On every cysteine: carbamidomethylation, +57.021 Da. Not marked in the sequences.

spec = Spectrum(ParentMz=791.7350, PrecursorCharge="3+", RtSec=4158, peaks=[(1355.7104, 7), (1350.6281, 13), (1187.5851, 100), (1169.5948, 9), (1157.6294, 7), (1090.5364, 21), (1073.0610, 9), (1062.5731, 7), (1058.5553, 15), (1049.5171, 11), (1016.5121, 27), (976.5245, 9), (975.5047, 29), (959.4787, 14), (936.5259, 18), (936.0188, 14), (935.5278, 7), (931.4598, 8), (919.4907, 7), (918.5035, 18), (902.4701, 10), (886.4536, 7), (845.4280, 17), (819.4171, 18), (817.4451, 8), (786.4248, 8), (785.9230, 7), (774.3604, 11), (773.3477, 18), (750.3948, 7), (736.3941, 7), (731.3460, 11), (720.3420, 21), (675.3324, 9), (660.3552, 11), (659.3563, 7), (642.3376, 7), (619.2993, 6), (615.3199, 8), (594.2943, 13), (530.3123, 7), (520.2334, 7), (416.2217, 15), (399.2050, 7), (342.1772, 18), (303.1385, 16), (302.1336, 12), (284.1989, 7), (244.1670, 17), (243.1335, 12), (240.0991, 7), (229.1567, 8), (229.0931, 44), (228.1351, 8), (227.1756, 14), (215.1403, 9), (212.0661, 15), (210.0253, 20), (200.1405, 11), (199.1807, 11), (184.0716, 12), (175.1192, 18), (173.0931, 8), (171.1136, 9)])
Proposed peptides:
* NNLGLFINHYPN[Deamidated]GVVTVNCAR (0.90)
Monoisotopic mass: 2372.1695 Da
Precursor error: +5.7 ppm
Share of listed intensity explained: 49%
Cleavages seen: 14 of 20
Order taken from the database: I7-H9, G13-V14, N18-A20
Peak assignments: 1187.5851 = y11; 229.0931 = b2; 975.5047 = y9; 1016.5121 = y18++; 720.3420 = y6; 1090.5364 = y10; 819.4171 = y7; 175.1192 = y1; 342.1772 = b3; 212.0661 = b2-NH3; 1350.6281 = y12; 594.2943 = y11++; 200.1405 = internal NL-CO; 1073.0610 = y19++; 171.1136 = internal LG; 1169.5948 = b10-NH3; 228.1351 = internal NL; 931.4598 = y16++; 399.2050 = b4; 642.3376 = b11++; 284.1989 = internal LGL; 659.3563 = b6; 520.2334 = y4; 619.2993 = y5

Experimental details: Origin (species): Homo sapiens. The sample: material: lung tissue; clinical group: lung adenocarcinoma tumor; method: nanoLC-MS/MS, Q Exactive Plus, data-dependent, label-free. Fragmentation used: HCD.